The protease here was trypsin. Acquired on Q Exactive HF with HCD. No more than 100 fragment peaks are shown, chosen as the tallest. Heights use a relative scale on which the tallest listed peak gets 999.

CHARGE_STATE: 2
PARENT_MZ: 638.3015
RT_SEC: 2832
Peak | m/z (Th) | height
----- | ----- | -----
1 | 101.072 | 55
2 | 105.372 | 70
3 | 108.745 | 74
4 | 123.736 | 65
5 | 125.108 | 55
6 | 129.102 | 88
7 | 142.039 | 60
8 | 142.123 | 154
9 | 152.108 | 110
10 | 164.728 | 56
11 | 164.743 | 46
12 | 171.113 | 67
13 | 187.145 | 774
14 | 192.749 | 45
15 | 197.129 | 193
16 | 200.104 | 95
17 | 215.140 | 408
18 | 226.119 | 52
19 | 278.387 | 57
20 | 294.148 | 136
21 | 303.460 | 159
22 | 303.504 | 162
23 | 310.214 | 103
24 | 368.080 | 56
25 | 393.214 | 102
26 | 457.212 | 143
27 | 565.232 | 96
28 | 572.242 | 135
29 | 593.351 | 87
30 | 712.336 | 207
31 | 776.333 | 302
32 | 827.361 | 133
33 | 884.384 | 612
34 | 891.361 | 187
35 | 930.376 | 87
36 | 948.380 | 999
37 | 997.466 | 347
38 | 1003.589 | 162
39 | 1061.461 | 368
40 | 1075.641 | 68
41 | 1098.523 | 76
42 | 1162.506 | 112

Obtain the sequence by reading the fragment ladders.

With a charge of 2+, the precursor at m/z 638.3015 amounts to 1274.588 Da as a neutral molecule.

The y ions, taken from the C-terminus, build up from water plus a proton (19.018):
y2 294.148: +275.130 = a gap that could be F + Q, or K + M(+15.99)
y3 457.212: +163.064 = Y
y4 572.242: +115.030 = D
y6 776.333: +204.091 = a gap that could be F + G
y7 891.361: +115.028 = D
y8 948.380: +57.019 = G
y9 1061.461: +113.081 = L/I
y10 1162.506: +101.045 = T
From the final y ion to the full peptide (MH+): 113.09 = L/I

So far the sequence reads LTLGD<gap 204.091>DY<gap 275.130>, with masses in place of the unread parts. Any L could be I.

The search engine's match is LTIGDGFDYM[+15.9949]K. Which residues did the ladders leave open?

204.091 = GF (calculated 204.090)
275.130 = M[+15.9949]K (calculated 275.130)
Whole peptide: calculated 1274.585 Da, measured 1274.588.

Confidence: 99%
Assigned peaks:
mz,ion
294.148,y2
457.212,y3
572.242,y4
776.333,y6
891.361,y7
948.380,y8
1061.461,y9
1162.506,y10
215.140,b2
129.102,y1-H2O
393.214,y3-CH4SO
712.336,y6-CH4SO
827.361,y7-CH4SO
884.384,y8-CH4SO
930.376,y8-H2O
997.466,y9-CH4SO
197.129,b2-H2O
310.214,b3-H2O
187.145,a2
171.113,internal IG